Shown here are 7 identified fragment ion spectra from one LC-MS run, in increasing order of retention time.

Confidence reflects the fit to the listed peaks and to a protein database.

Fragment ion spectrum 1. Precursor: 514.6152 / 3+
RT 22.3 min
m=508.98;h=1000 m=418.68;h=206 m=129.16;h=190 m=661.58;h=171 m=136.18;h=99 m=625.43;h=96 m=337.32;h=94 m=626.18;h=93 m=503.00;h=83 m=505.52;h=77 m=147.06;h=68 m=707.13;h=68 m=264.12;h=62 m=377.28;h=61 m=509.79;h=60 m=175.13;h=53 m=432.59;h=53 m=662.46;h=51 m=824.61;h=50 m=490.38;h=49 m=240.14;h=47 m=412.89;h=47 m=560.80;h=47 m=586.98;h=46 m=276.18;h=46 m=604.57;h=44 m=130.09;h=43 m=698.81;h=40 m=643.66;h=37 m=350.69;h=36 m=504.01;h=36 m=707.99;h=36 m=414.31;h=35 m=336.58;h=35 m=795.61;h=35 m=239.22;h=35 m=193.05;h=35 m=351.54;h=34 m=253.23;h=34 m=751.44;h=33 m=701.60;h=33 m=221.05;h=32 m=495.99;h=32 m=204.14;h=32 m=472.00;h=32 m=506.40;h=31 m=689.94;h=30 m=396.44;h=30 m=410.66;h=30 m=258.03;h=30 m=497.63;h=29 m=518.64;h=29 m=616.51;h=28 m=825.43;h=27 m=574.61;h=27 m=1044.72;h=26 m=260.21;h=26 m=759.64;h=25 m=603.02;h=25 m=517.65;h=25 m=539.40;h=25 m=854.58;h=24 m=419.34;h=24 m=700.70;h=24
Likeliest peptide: QKLKGYYGNITEK
ID confidence: 99%
Also possible: -
Share of listed intensity explained: 47%
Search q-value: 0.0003
Interpreted peaks:
m=508.98;h=1000 [parent-H2O³⁺] m=418.68;h=206 [?] m=129.16;h=190 [y1-H2O or b2²⁺] m=661.58;h=171 [y6] m=136.18;h=99 [imm Y] m=625.43;h=96 [?] m=337.32;h=94 [?] m=626.18;h=93 [?] m=503.00;h=83 [?] m=505.52;h=77 [?] m=147.06;h=68 [y1] m=707.13;h=68 [?] m=264.12;h=62 [?] m=377.28;h=61 [y3] m=509.79;h=60 [?] m=175.13;h=53 [?] m=432.59;h=53 [?] m=662.46;h=51 [y6 M+1] m=824.61;h=50 [y7] m=490.38;h=49 [y4] m=240.14;h=47 [?] m=412.89;h=47 [y7²⁺] m=560.80;h=47 [?] m=586.98;h=46 [y10²⁺] m=276.18;h=46 [y2] m=604.57;h=44 [?] m=130.09;h=43 [?] m=698.81;h=40 [?] m=643.66;h=37 [?] m=350.69;h=36 [?] m=504.01;h=36 [?] m=707.99;h=36 [?] m=414.31;h=35 [?] m=336.58;h=35 [?] m=795.61;h=35 [?] m=239.22;h=35 [b2-H2O] m=193.05;h=35 [?] m=351.54;h=34 [?] m=253.23;h=34 [?] m=751.44;h=33 [?] m=701.60;h=33 [?] m=221.05;h=32 [?] m=495.99;h=32 [?] m=204.14;h=32 [?] m=472.00;h=32 [?] m=506.40;h=31 [?] m=689.94;h=30 [?] m=396.44;h=30 [?] m=410.66;h=30 [?] m=258.03;h=30 [?] m=497.63;h=29 [?] m=518.64;h=29 [?] m=616.51;h=28 [?] m=825.43;h=27 [y7 M+1] m=574.61;h=27 [?] m=1044.72;h=26 [y9] m=260.21;h=26 [?] m=759.64;h=25 [?] m=603.02;h=25 [?] m=517.65;h=25 [?] m=539.40;h=25 [?] m=854.58;h=24 [?] m=419.34;h=24 [?] m=700.70;h=24 [?]

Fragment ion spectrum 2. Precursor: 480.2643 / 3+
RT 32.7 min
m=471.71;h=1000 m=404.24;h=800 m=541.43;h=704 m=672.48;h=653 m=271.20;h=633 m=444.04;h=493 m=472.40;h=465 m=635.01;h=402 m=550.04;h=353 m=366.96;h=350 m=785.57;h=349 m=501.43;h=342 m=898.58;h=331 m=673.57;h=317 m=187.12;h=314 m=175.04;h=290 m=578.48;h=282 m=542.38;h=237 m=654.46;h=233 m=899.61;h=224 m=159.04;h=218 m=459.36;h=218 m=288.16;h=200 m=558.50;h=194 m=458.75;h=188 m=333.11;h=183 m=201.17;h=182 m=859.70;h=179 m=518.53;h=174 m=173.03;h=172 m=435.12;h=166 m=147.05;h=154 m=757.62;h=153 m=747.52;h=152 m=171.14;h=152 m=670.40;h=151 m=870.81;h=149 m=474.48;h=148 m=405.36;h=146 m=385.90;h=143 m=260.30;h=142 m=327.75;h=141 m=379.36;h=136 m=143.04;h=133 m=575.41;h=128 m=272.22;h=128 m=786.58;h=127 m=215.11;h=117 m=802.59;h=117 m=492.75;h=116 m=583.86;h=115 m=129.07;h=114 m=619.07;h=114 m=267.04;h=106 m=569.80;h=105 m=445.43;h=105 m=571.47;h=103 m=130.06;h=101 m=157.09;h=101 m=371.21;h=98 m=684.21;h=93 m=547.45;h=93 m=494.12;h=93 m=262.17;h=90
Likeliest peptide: ALRDDTILHATGR
ID confidence: 99%
Also possible: -
Share of listed intensity explained: 45%
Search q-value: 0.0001
Interpreted peaks:
m=471.71;h=1000 [?] m=404.24;h=800 [y4] m=541.43;h=704 [y5] m=672.48;h=653 [b6] m=271.20;h=633 [y5²⁺] m=444.04;h=493 [?] m=472.40;h=465 [?] m=635.01;h=402 [?] m=550.04;h=353 [y10²⁺] m=366.96;h=350 [y10³⁺] m=785.57;h=349 [b7] m=501.43;h=342 [?] m=898.58;h=331 [b8] m=673.57;h=317 [b6 M+1] m=187.12;h=314 [?] m=175.04;h=290 [y1] m=578.48;h=282 [?] m=542.38;h=237 [y5 M+1] m=654.46;h=233 [y6] m=899.61;h=224 [b8 M+1] m=159.04;h=218 [?] m=459.36;h=218 [?] m=288.16;h=200 [?] m=558.50;h=194 [?] m=458.75;h=188 [?] m=333.11;h=183 [y3] m=201.17;h=182 [?] m=859.70;h=179 [?] m=518.53;h=174 [b9²⁺] m=173.03;h=172 [?] m=435.12;h=166 [y8²⁺] m=147.05;h=154 [?] m=757.62;h=153 [?] m=747.52;h=152 [?] m=171.14;h=152 [?] m=670.40;h=151 [?] m=870.81;h=149 [?] m=474.48;h=148 [parent-H2O³⁺] m=405.36;h=146 [y4 M+1] m=385.90;h=143 [?] m=260.30;h=142 [?] m=327.75;h=141 [y6²⁺ or b6-H2O²⁺] m=379.36;h=136 [?] m=143.04;h=133 [?] m=575.41;h=128 [?] m=272.22;h=128 [?] m=786.58;h=127 [b7 M+1] m=215.11;h=117 [?] m=802.59;h=117 [?] m=492.75;h=116 [?] m=583.86;h=115 [?] m=129.07;h=114 [?] m=619.07;h=114 [?] m=267.04;h=106 [?] m=569.80;h=105 [?] m=445.43;h=105 [?] m=571.47;h=103 [b5] m=130.06;h=101 [?] m=157.09;h=101 [y1-H2O or a2] m=371.21;h=98 [?] m=684.21;h=93 [?] m=547.45;h=93 [?] m=494.12;h=93 [?] m=262.17;h=90 [?]

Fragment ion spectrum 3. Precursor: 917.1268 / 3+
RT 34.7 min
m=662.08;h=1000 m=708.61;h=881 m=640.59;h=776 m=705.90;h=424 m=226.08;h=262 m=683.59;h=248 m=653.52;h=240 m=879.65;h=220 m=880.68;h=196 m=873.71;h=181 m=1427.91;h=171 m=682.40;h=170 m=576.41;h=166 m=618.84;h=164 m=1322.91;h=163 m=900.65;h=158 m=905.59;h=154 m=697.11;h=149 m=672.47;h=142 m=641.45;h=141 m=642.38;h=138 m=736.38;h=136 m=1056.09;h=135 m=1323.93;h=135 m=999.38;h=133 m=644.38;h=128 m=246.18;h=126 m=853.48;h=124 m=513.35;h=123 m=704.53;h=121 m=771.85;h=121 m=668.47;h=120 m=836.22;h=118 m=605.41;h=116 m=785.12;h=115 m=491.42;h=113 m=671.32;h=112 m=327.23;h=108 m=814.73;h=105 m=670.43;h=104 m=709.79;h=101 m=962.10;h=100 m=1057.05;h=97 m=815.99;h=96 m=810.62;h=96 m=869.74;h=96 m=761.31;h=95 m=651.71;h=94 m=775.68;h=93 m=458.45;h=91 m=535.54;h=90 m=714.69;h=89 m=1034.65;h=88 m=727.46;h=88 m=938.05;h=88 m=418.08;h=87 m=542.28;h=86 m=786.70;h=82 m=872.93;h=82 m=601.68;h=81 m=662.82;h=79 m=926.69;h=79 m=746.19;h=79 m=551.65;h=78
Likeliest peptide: QRQAAQSQTAQTGAPQTADGIPSPSPR
ID confidence: 90%
Also possible: -
Share of listed intensity explained: 29%
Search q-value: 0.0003
Interpreted peaks:
m=662.08;h=1000 [y13²⁺] m=708.61;h=881 [?] m=640.59;h=776 [y6] m=705.90;h=424 [?] m=226.08;h=262 [?] m=683.59;h=248 [b6] m=653.52;h=240 [?] m=879.65;h=220 [?] m=880.68;h=196 [?] m=873.71;h=181 [?] m=1427.91;h=171 [b14] m=682.40;h=170 [?] m=576.41;h=166 [?] m=618.84;h=164 [?] m=1322.91;h=163 [y13] m=900.65;h=158 [?] m=905.59;h=154 [?] m=697.11;h=149 [?] m=672.47;h=142 [?] m=641.45;h=141 [y6 M+1] m=642.38;h=138 [?] m=736.38;h=136 [?] m=1056.09;h=135 [?] m=1323.93;h=135 [y13 M+1] m=999.38;h=133 [b20²⁺] m=644.38;h=128 [?] m=246.18;h=126 [?] m=853.48;h=124 [?] m=513.35;h=123 [?] m=704.53;h=121 [?] m=771.85;h=121 [?] m=668.47;h=120 [?] m=836.22;h=118 [?] m=605.41;h=116 [?] m=785.12;h=115 [?] m=491.42;h=113 [?] m=671.32;h=112 [?] m=327.23;h=108 [?] m=814.73;h=105 [?] m=670.43;h=104 [?] m=709.79;h=101 [?] m=962.10;h=100 [?] m=1057.05;h=97 [?] m=815.99;h=96 [?] m=810.62;h=96 [y8] m=869.74;h=96 [?] m=761.31;h=95 [?] m=651.71;h=94 [?] m=775.68;h=93 [?] m=458.45;h=91 [?] m=535.54;h=90 [?] m=714.69;h=89 [b14²⁺] m=1034.65;h=88 [?] m=727.46;h=88 [?] m=938.05;h=88 [?] m=418.08;h=87 [?] m=542.28;h=86 [?] m=786.70;h=82 [?] m=872.93;h=82 [?] m=601.68;h=81 [?] m=662.82;h=79 [?] m=926.69;h=79 [y19²⁺] m=746.19;h=79 [?] m=551.65;h=78 [?]

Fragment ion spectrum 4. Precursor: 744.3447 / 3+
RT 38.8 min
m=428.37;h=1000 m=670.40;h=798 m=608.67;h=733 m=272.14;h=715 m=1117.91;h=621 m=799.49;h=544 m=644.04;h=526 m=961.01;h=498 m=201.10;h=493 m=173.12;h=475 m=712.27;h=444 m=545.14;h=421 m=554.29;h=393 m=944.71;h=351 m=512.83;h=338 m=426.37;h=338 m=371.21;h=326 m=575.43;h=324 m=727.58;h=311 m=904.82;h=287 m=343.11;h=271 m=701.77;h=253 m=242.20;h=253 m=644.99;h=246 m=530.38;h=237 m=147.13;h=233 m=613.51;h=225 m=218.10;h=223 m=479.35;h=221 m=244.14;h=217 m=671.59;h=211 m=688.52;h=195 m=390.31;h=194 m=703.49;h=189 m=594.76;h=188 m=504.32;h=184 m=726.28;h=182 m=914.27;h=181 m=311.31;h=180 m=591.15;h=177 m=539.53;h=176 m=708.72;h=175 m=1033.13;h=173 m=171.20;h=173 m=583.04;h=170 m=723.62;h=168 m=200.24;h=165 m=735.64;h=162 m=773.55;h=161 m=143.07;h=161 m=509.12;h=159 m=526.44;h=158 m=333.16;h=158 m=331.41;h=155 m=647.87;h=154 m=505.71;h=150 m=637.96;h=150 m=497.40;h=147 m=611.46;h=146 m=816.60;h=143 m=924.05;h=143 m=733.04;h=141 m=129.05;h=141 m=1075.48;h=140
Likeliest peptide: QLSASGVEGEGDGSSAEGGQPGVR
ID confidence: 90%
Also possible: -
Share of listed intensity explained: 26%
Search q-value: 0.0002
Interpreted peaks:
m=428.37;h=1000 [y4] m=670.40;h=798 [y7] m=608.67;h=733 [y13²⁺] m=272.14;h=715 [?] m=1117.91;h=621 [?] m=799.49;h=544 [y8] m=644.04;h=526 [?] m=961.01;h=498 [?] m=201.10;h=493 [?] m=173.12;h=475 [?] m=712.27;h=444 [?] m=545.14;h=421 [?] m=554.29;h=393 [?] m=944.71;h=351 [?] m=512.83;h=338 [?] m=426.37;h=338 [?] m=371.21;h=326 [?] m=575.43;h=324 [?] m=727.58;h=311 [?] m=904.82;h=287 [?] m=343.11;h=271 [?] m=701.77;h=253 [y15²⁺] m=242.20;h=253 [b2] m=644.99;h=246 [?] m=530.38;h=237 [?] m=147.13;h=233 [?] m=613.51;h=225 [y6] m=218.10;h=223 [?] m=479.35;h=221 [y10²⁺] m=244.14;h=217 [?] m=671.59;h=211 [y7 M+1] m=688.52;h=195 [?] m=390.31;h=194 [?] m=703.49;h=189 [?] m=594.76;h=188 [b13²⁺] m=504.32;h=184 [?] m=726.28;h=182 [?] m=914.27;h=181 [?] m=311.31;h=180 [b3-H2O] m=591.15;h=177 [?] m=539.53;h=176 [?] m=708.72;h=175 [?] m=1033.13;h=173 [?] m=171.20;h=173 [?] m=583.04;h=170 [?] m=723.62;h=168 [?] m=200.24;h=165 [?] m=735.64;h=162 [?] m=773.55;h=161 [?] m=143.07;h=161 [?] m=509.12;h=159 [?] m=526.44;h=158 [?] m=333.16;h=158 [?] m=331.41;h=155 [y3] m=647.87;h=154 [?] m=505.71;h=150 [?] m=637.96;h=150 [?] m=497.40;h=147 [?] m=611.46;h=146 [?] m=816.60;h=143 [?] m=924.05;h=143 [?] m=733.04;h=141 [?] m=129.05;h=141 [?] m=1075.48;h=140 [?]

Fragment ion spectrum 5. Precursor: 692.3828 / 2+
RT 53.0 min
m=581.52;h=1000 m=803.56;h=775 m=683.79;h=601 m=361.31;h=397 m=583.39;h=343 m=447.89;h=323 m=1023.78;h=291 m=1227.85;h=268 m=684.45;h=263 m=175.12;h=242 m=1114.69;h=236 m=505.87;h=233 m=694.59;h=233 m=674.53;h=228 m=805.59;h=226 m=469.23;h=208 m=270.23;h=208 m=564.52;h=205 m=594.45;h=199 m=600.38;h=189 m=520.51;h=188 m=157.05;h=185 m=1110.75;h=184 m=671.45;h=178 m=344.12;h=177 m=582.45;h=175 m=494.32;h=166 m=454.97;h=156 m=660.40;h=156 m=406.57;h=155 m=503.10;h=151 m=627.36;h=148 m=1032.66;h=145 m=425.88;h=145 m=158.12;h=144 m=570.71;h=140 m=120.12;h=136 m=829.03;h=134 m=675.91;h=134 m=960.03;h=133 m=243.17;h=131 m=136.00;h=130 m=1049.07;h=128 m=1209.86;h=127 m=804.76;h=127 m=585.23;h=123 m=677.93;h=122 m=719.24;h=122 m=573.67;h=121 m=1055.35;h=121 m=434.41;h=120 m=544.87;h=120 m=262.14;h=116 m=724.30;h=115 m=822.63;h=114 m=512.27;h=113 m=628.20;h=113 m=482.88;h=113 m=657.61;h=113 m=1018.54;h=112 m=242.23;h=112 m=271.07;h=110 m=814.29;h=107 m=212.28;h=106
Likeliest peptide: RLPVDEALESVR
ID confidence: 99%
Also possible: -
Share of listed intensity explained: 43%
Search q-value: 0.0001
Interpreted peaks:
m=581.52;h=1000 [b5] m=803.56;h=775 [y7] m=683.79;h=601 [parent-H2O²⁺] m=361.31;h=397 [y3] m=583.39;h=343 [?] m=447.89;h=323 [b8²⁺] m=1023.78;h=291 [b9] m=1227.85;h=268 [y11] m=684.45;h=263 [?] m=175.12;h=242 [y1] m=1114.69;h=236 [y10] m=505.87;h=233 [?] m=694.59;h=233 [?] m=674.53;h=228 [y6] m=805.59;h=226 [?] m=469.23;h=208 [?] m=270.23;h=208 [b2] m=564.52;h=205 [b5-NH3] m=594.45;h=199 [?] m=600.38;h=189 [?] m=520.51;h=188 [?] m=157.05;h=185 [?] m=1110.75;h=184 [b10] m=671.45;h=178 [?] m=344.12;h=177 [?] m=582.45;h=175 [b5 M+1] m=494.32;h=166 [?] m=454.97;h=156 [?] m=660.40;h=156 [?] m=406.57;h=155 [?] m=503.10;h=151 [?] m=627.36;h=148 [?] m=1032.66;h=145 [?] m=425.88;h=145 [?] m=158.12;h=144 [?] m=570.71;h=140 [?] m=120.12;h=136 [?] m=829.03;h=134 [?] m=675.91;h=134 [?] m=960.03;h=133 [?] m=243.17;h=131 [?] m=136.00;h=130 [?] m=1049.07;h=128 [?] m=1209.86;h=127 [b11] m=804.76;h=127 [?] m=585.23;h=123 [?] m=677.93;h=122 [?] m=719.24;h=122 [?] m=573.67;h=121 [?] m=1055.35;h=121 [?] m=434.41;h=120 [?] m=544.87;h=120 [?] m=262.14;h=116 [?] m=724.30;h=115 [?] m=822.63;h=114 [?] m=512.27;h=113 [?] m=628.20;h=113 [?] m=482.88;h=113 [?] m=657.61;h=113 [?] m=1018.54;h=112 [?] m=242.23;h=112 [a2] m=271.07;h=110 [?] m=814.29;h=107 [?] m=212.28;h=106 [?]

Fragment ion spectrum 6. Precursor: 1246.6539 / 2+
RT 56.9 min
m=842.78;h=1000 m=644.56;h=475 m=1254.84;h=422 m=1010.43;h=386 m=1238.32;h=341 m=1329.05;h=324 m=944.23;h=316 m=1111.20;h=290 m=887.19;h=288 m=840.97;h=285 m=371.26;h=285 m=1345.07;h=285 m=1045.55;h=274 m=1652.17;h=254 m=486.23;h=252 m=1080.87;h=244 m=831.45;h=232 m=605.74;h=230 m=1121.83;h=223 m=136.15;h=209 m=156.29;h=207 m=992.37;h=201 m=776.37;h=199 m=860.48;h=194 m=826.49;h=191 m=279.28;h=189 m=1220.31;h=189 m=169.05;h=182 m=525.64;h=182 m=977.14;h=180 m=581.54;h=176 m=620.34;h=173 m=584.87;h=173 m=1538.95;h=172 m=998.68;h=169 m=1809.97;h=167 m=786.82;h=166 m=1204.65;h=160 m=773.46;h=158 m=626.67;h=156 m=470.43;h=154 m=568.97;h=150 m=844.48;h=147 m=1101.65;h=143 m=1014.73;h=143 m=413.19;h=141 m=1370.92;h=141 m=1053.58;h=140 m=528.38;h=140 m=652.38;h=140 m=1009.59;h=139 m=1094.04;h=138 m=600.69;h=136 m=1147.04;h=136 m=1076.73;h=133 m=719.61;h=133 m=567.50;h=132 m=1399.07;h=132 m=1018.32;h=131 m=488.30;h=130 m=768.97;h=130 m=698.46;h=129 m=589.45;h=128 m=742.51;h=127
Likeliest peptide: GRLEQVGTPDEVQENPVSPTVLK
ID confidence: 90%
Also possible: -
Share of listed intensity explained: 14%
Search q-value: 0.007
Interpreted peaks:
m=842.78;h=1000 [?] m=644.56;h=475 [y6] m=1254.84;h=422 [?] m=1010.43;h=386 [y19-H2O²⁺] m=1238.32;h=341 [?] m=1329.05;h=324 [?] m=944.23;h=316 [?] m=1111.20;h=290 [?] m=887.19;h=288 [?] m=840.97;h=285 [?] m=371.26;h=285 [?] m=1345.07;h=285 [?] m=1045.55;h=274 [?] m=1652.17;h=254 [y15] m=486.23;h=252 [?] m=1080.87;h=244 [?] m=831.45;h=232 [?] m=605.74;h=230 [?] m=1121.83;h=223 [?] m=136.15;h=209 [?] m=156.29;h=207 [?] m=992.37;h=201 [?] m=776.37;h=199 [?] m=860.48;h=194 [?] m=826.49;h=191 [?] m=279.28;h=189 [?] m=1220.31;h=189 [?] m=169.05;h=182 [?] m=525.64;h=182 [?] m=977.14;h=180 [?] m=581.54;h=176 [?] m=620.34;h=173 [?] m=584.87;h=173 [?] m=1538.95;h=172 [b14] m=998.68;h=169 [?] m=1809.97;h=167 [y17] m=786.82;h=166 [?] m=1204.65;h=160 [?] m=773.46;h=158 [?] m=626.67;h=156 [y6-H2O] m=470.43;h=154 [?] m=568.97;h=150 [?] m=844.48;h=147 [?] m=1101.65;h=143 [?] m=1014.73;h=143 [?] m=413.19;h=141 [?] m=1370.92;h=141 [?] m=1053.58;h=140 [b10] m=528.38;h=140 [?] m=652.38;h=140 [?] m=1009.59;h=139 [?] m=1094.04;h=138 [?] m=600.69;h=136 [?] m=1147.04;h=136 [?] m=1076.73;h=133 [?] m=719.61;h=133 [?] m=567.50;h=132 [b5-NH3] m=1399.07;h=132 [?] m=1018.32;h=131 [?] m=488.30;h=130 [?] m=768.97;h=130 [?] m=698.46;h=129 [?] m=589.45;h=128 [?] m=742.51;h=127 [?]

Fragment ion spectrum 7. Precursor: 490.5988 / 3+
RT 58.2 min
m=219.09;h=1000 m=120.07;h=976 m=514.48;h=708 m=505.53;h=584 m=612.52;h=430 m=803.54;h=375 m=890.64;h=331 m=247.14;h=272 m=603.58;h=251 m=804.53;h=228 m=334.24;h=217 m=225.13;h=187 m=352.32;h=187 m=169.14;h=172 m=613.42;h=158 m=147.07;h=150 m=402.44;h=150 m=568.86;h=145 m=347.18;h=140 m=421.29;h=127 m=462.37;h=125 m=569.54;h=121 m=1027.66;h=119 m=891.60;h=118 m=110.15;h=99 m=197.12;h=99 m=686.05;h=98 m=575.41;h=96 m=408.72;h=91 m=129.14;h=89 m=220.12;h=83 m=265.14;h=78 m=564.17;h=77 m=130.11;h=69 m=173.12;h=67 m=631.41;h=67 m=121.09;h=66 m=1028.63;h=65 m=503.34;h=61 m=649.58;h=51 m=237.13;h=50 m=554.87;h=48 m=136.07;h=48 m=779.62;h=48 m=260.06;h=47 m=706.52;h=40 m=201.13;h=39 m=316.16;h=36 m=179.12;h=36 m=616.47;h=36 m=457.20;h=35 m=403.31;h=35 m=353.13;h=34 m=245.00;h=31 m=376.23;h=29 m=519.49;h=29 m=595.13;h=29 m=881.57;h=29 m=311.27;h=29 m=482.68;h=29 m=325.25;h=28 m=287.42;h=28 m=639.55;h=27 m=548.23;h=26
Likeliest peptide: VFPVHSPMIDSIK
ID confidence: 99%
Also possible: -
Share of listed intensity explained: 67%
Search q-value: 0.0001
Interpreted peaks:
m=219.09;h=1000 [a2] m=120.07;h=976 [imm F] m=514.48;h=708 [y9²⁺] m=505.53;h=584 [?] m=612.52;h=430 [y11²⁺] m=803.54;h=375 [y7] m=890.64;h=331 [y8] m=247.14;h=272 [b2] m=603.58;h=251 [y11-H2O²⁺] m=804.53;h=228 [y7 M+1] m=334.24;h=217 [b6²⁺] m=225.13;h=187 [?] m=352.32;h=187 [?] m=169.14;h=172 [?] m=613.42;h=158 [?] m=147.07;h=150 [y1] m=402.44;h=150 [y7²⁺] m=568.86;h=145 [?] m=347.18;h=140 [y3] m=421.29;h=127 [?] m=462.37;h=125 [y4] m=569.54;h=121 [?] m=1027.66;h=119 [y9] m=891.60;h=118 [y8 M+1] m=110.15;h=99 [imm H] m=197.12;h=99 [?] m=686.05;h=98 [y12²⁺] m=575.41;h=96 [y5] m=408.72;h=91 [y11³⁺] m=129.14;h=89 [y1-H2O] m=220.12;h=83 [?] m=265.14;h=78 [?] m=564.17;h=77 [y10²⁺] m=130.11;h=69 [?] m=173.12;h=67 [?] m=631.41;h=67 [?] m=121.09;h=66 [?] m=1028.63;h=65 [y9 M+1] m=503.34;h=61 [?] m=649.58;h=51 [?] m=237.13;h=50 [?] m=554.87;h=48 [?] m=136.07;h=48 [?] m=779.62;h=48 [?] m=260.06;h=47 [?] m=706.52;h=40 [y6] m=201.13;h=39 [?] m=316.16;h=36 [?] m=179.12;h=36 [?] m=616.47;h=36 [?] m=457.20;h=35 [?] m=403.31;h=35 [?] m=353.13;h=34 [?] m=245.00;h=31 [?] m=376.23;h=29 [?] m=519.49;h=29 [?] m=595.13;h=29 [?] m=881.57;h=29 [?] m=311.27;h=29 [?] m=482.68;h=29 [?] m=325.25;h=28 [?] m=287.42;h=28 [?] m=639.55;h=27 [?] m=548.23;h=26 [?]

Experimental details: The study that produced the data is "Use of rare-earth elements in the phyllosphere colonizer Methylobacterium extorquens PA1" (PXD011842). Sample: Methylorubrum extorquens PA1. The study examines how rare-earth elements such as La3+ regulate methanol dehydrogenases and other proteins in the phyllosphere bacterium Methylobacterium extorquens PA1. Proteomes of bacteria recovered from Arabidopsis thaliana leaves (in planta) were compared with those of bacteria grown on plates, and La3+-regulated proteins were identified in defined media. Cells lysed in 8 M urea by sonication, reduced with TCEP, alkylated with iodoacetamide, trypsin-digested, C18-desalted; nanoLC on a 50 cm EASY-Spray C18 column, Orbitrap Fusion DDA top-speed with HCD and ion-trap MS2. Experimental condition: strain: PA1; material: bacterial cells. Enzyme: trypsin. Run on Orbitrap Fusion, fragmented with HCD. Fragments were measured at unit resolution, so match them within 0.5 m/z.